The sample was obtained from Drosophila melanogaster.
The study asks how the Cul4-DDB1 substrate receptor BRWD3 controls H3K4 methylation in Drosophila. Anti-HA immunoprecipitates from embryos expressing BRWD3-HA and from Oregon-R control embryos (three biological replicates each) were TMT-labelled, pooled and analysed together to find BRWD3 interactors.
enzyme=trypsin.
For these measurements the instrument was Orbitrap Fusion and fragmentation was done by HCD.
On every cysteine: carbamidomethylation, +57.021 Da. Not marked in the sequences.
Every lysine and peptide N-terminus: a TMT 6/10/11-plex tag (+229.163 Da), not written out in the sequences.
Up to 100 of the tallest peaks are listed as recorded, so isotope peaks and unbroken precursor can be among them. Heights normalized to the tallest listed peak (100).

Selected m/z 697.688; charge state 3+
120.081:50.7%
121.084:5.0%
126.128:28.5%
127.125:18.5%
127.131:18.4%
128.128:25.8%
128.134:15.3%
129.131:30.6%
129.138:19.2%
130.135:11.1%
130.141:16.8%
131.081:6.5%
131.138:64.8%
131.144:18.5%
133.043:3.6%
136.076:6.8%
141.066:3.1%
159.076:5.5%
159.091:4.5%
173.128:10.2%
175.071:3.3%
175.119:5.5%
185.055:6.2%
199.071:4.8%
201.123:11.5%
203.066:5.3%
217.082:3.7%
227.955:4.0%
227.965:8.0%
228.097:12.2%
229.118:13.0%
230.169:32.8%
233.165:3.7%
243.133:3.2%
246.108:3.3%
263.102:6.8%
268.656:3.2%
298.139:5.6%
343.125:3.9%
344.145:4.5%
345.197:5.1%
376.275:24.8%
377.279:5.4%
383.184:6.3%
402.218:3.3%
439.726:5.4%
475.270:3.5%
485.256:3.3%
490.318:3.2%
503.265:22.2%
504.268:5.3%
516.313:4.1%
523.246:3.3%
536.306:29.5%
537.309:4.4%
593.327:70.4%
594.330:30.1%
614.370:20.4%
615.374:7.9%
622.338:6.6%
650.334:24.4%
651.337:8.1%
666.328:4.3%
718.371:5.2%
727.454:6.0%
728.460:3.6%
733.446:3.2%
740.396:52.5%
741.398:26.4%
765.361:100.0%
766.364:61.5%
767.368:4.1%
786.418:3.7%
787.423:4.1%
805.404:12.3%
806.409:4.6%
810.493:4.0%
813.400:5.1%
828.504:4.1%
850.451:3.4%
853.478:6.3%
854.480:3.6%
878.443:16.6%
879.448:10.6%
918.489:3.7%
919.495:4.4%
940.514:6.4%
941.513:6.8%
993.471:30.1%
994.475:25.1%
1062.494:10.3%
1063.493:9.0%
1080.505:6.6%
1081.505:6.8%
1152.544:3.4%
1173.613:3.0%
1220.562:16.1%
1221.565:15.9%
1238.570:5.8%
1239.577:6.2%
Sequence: DGTFDLDSASLFGCK
Match confidence: 99%
Other contenders: none close
Mods: only the fixed ones
Calculated monoisotopic mass: 2090.0396 Da
Share of listed intensity explained: 86%
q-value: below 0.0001
Order not shown by the fragments: none
Fragment annotation: imm. F (120.081), imm. F isotope (121.084), reporter (126.128), reporter (127.125), reporter (127.131), reporter (128.128), reporter (128.134), reporter (129.131), reporter (129.138), reporter (130.135), reporter (130.141), int(GT-28) (131.081), reporter (131.138), reporter (131.144), imm. C(cam) (133.043), int(GT-18) (141.066), int(GT) (159.076), int(SL-28) (173.128), int(DS-28) (175.071), int(DS-18) (185.055), int(SL) (201.123), int(DS) (203.066), int(SAS-18) (228.097), int(DL) (229.118), cleaved tag (230.169), int(SAS) (246.108), int(FD) (263.102), y(2)^2 (268.656), int(DLD) (344.145), b(1) (345.197), y(1) (376.275), y(1) isotope (377.279), b(2) (402.218), a(3) (475.270), b(3)-18 (485.256), b(3) (503.265), b(3) isotope (504.268), y(2) (536.306), y(2) isotope (537.309), y(3) (593.327), y(3) isotope (594.330), a(4) (622.338), b(4) (650.334), b(4) isotope (651.337), y(4) (740.396), y(4) isotope (741.398), b(5) (765.361), b(5) isotope (766.364), b(5) 2nd isotope (767.368), a(6) (850.451), y(5) (853.478), y(5) isotope (854.480), b(6) (878.443), b(6) isotope (879.448), y(6) (940.514), y(6) isotope (941.513), b(7) (993.471), b(7) isotope (994.475), b(8)-18 (1062.494), b(8)-18 isotope (1063.493), b(8) (1080.505), b(8) isotope (1081.505), b(10)-18 (1220.562), b(10)-18 isotope (1221.565), b(10) (1238.570), b(10) isotope (1239.577)